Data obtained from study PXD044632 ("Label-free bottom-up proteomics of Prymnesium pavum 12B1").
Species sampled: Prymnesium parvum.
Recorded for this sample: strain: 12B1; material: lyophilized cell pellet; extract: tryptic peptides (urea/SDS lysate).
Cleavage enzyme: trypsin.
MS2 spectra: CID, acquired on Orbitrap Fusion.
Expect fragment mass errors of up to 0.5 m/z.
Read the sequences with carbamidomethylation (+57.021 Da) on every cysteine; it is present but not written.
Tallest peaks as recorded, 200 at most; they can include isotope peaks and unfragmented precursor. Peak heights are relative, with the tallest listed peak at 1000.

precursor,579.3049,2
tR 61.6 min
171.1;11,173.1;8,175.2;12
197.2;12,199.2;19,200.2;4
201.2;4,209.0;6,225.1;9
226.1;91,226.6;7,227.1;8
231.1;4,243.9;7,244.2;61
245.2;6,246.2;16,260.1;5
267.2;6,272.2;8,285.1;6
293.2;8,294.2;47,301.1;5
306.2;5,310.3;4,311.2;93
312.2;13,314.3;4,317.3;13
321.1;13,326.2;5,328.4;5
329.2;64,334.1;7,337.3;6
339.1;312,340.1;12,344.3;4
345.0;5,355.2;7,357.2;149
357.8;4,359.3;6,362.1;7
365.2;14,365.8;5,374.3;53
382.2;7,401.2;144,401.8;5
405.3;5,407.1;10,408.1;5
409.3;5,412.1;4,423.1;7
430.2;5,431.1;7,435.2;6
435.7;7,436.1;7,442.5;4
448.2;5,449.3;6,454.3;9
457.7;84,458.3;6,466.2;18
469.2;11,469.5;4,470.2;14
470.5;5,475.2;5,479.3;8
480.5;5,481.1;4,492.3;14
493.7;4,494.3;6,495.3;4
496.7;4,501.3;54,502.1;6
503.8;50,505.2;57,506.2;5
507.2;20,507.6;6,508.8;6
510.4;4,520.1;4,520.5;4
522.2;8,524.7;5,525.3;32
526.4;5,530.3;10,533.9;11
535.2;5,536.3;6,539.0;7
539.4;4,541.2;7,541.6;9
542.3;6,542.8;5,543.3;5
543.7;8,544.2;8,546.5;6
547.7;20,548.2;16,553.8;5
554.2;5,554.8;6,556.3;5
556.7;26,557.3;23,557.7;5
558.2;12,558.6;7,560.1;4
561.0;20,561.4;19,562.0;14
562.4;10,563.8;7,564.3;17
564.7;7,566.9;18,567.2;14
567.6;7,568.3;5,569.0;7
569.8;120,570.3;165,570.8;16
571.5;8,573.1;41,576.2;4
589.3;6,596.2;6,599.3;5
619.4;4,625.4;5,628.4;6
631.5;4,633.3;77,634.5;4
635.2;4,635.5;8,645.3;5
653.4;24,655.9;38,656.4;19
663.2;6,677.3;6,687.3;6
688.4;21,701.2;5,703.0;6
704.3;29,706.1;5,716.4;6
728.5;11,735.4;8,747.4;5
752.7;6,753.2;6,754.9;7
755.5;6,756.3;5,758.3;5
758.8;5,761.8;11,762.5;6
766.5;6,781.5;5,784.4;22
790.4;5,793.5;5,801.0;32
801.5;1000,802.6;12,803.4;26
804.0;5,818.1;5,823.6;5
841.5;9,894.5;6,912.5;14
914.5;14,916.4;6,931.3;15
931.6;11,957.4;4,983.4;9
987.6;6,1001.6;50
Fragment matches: 374.3 = y4+; 505.2 = y5+; 633.3 = y7+; 704.3 = y8+; 801.5 = y9+; 401.2 = y9++; 457.7 = y10++; 1001.6 = y11+; 501.3 = y11++; 244.2 = b3+; 525.3 = b6+; 653.4 = b8+; 226.1 = b3-H2O+; 339.1 = b4-H2O+; 507.2 = b6-H2O+; 329.2 = a4+; 357.2 = b4+ or y4-NH3+; 570.3 = parent-H2O++; 506.2 = y5+ isotope; 526.4 = b6+ isotope; 634.5 = y7+ isotope; 802.6 = y9+ isotope
Peptide call: GVSLPAGAMGAAR (almost certain, 99%)
Mods: none
Calculated mass: 1156.6023 Da
Backbone bonds with an ion: 7 of 12
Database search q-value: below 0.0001
From protein: Acyl-coenzyme A dehydrogenase (AB1Y20_016890, A0AB34I9C9)
Residues: 334-346
Measured neutral mass: 1156.595 Da